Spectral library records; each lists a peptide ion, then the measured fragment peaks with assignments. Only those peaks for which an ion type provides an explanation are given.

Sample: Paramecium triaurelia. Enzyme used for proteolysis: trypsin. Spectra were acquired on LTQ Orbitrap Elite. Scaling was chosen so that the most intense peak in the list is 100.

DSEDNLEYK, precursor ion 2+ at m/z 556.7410
102.055 26 E immonium
136.076 5 Y immonium
147.113 36 y1
175.071 100 a2
185.056 22 b2-H2O
189.087 15 int. SE-CO
203.066 45 b2
217.082 13 int. SE
230.076 4 int. DN
243.132 2 int. LE
245.075 3 int. ED
292.166 5 y2-H2O
310.176 69 y2
314.098 24 b3-H2O
332.109 6 b3
341.110 7 int. EDN-H2O
343.160 7 int. DNL
357.176 5 int. NLE
359.118 6 int. EDN
421.207 20 y3-H2O
429.124 4 b4-H2O
439.218 31 y3
447.134 4 b4
472.205 10 int. EDNL
552.303 13 y4
666.345 28 y5
781.372 87 y6
892.406 19 y7-H2O
910.415 71 y7
979.430 4 y8-H2O
997.444 6 y8
Match confidence: 99%

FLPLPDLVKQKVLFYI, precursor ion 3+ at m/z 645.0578
120.080 46 F immonium
132.101 4 y1
136.075 6 Y immonium
183.149 37 int. LP-CO
211.143 25 int. LP
233.164 92 a2
261.159 27 b2
283.144 7 int. FY-CO
295.164 21 y2
311.139 8 int. FY
326.171 11 int. LPD
423.223 5 int. PLPD
425.239 7 int. PDLV
442.231 4 y3
536.308 7 int. PLPDL
558.339 18 y14+++
635.379 4 int. PLPDLV
689.926 13 b12++
722.930 9 y12-H2O++
731.937 100 y12++
779.461 3 y13-H2O++
782.484 2 y6
788.480 13 y13++
828.002 4 y14-H2O++
837.006 73 y14++
910.535 5 y7
1006.607 4 b9-NH3
1038.635 11 y8
1137.712 5 y9
1250.794 2 y10
1378.847 3 b12
1462.868 13 y12
Match confidence: 99%

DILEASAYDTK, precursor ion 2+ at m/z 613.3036
147.112 10 y1
201.123 100 a2
215.137 14 int. LE-CO
229.118 61 b2
243.133 24 int. LE
248.160 13 y2
314.171 5 int. LEA
342.201 20 b3
363.187 9 y3
471.244 8 b4
499.247 5 y9++
526.247 13 y4
597.287 13 y5
684.319 34 y6
755.357 79 y7
866.390 13 y8-H2O
884.400 73 y8
997.485 71 y9
Match confidence: 99%

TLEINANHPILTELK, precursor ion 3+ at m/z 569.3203
110.071 5 H immonium
147.112 9 y1
187.143 100 a2
197.128 5 b2-H2O
215.139 42 b2
225.122 2 int. LE-H2O
243.132 6 int. LE
260.194 15 y2
339.167 4 int. EIN-H2O
344.181 10 b3
357.178 4 int. EIN
407.258 3 y7++
475.787 3 y8++
490.288 5 y4
616.835 7 y11-NH3++
625.347 26 y11++
681.891 30 y12++
737.405 24 y13-H2O++
746.412 70 y13++
813.509 33 y7
950.568 11 y8
1064.607 7 y9
1103.589 7 b10
Match confidence: 99%

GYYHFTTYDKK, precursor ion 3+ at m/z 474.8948
110.072 8 H immonium
120.081 6 F immonium
129.102 19 y1-H2O
130.086 5 y1-NH3
136.076 75 Y immonium
147.111 11 y1
193.097 100 a2
244.129 6 int. DK
249.124 4 int. FT
273.134 10 int. YH-CO
275.208 26 y2
301.129 38 int. YH
327.677 2 y5++
380.145 2 int. TYD
390.234 10 y3
407.192 2 int. YDK
426.686 1 b7-H2O++
448.198 9 int. YHF
455.889 4 y10+++
511.259 4 y8-H2O++
520.264 21 y8++
549.245 3 int. YHFT
553.299 13 y4
592.791 5 y9-H2O++
601.796 28 y9++
640.290 2 a5
654.346 10 y5
668.284 3 b5
683.326 2 y10++
737.382 1 y6-H2O
751.319 2 b6-H2O
755.394 9 y6
769.330 3 b6
852.367 2 b7-H2O
870.383 2 b7
884.454 3 y7-H2O
902.463 25 y7
1039.523 1 y8
Match confidence: 99%